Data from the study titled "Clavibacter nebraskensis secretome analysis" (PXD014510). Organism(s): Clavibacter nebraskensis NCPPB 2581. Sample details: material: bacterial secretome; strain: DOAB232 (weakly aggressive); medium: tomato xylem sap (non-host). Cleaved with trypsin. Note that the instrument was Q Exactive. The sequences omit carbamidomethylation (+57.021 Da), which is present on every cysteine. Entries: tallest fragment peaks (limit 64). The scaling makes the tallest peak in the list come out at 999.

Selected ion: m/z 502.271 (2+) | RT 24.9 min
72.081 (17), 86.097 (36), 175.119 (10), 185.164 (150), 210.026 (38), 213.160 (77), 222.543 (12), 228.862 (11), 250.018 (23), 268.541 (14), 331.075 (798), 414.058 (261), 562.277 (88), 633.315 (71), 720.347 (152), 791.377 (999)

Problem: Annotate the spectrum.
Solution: 175.119 is y1 +R, 562.277 is y5, 633.315 is y6 +A, 720.347 is y7 +S, 791.377 is y8 +A, 213.160 is b2 +LV, 185.164 is a2, 72.081 is immonium V, 86.097 is immonium L/I

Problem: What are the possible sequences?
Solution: LVASAMANAR, confident

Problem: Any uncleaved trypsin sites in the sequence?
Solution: No.